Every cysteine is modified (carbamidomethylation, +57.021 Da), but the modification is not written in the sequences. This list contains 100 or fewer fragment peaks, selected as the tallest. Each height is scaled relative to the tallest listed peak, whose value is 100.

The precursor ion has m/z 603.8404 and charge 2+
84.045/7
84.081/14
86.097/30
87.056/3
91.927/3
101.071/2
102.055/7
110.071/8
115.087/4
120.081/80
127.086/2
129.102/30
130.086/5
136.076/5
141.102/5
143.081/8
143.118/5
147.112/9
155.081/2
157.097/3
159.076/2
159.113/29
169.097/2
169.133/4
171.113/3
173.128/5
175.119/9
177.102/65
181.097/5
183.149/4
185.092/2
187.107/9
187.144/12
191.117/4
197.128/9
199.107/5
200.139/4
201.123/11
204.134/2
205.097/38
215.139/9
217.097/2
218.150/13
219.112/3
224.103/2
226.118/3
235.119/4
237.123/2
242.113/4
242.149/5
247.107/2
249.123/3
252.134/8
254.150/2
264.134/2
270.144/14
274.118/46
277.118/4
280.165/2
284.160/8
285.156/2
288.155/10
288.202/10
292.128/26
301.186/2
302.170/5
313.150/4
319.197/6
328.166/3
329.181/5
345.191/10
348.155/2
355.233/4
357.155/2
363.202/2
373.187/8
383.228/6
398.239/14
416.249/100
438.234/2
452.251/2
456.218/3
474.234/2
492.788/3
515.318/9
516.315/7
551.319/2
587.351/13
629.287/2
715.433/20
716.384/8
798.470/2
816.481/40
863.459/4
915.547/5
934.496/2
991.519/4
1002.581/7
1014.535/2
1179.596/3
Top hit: GFSVTISVPTAK (99%)
Mods: none
Chemical formula: C55H91N13O17
Explained intensity: 75%
Cleavages seen: 9 of 11
Protein match: Succinyl-diaminopimelate desuccinylase (COPRO5265_1515, B5Y693)
Organism: Coprothermobacter proteolyticus
Neutral mass: 1205.666 Da
Order not shown by the fragments: G1-F2, I6-S7
Annotated peaks:
imm. K-NH3	84.081
imm. L/I	86.097
imm. F	120.081
y1-H2O	129.102
y1-NH3	130.086
y1	147.112
int. SV-CO	159.113
int. SV-H2O	169.097
int. VP-CO	169.133
int. PT-CO	171.113
a2	177.102
int. PT-H2O	181.097
int. SV	187.107
int. TI-CO	187.144
int. VP	197.128
int. PT	199.107
y2-H2O	200.139
y2-NH3	201.123
b2	205.097
int. TI	215.139
y2	218.150
int. PTA-H2O	252.134
a3	264.134
int. PTA	270.144
b3-H2O	274.118
int. SVP	284.160
int. SVT	288.155
b3	292.128
y3-H2O	301.186
y3-NH3	302.170
y3	319.197
b4-H2O	373.187
y4-H2O	398.239
y4	416.249
b5-H2O	474.234
y10-H2O 2+	492.788
y5	515.318
y7	715.433
y8-H2O	798.470
y8	816.481
y9	915.547
y10	1002.581

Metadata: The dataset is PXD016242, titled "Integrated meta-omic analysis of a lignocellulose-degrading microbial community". Sample conditions: organism: SEM1b microbial consortium (Ruminiclostridium thermocellum, Coprothermobacter proteolyticus, Methanothermobacter thermautotrophicus and others); material: cells from culture; medium: spruce cellulose medium; time: 13 h. The digestion used trypsin. Precursors were fragmented using HCD; instrument: Q Exactive.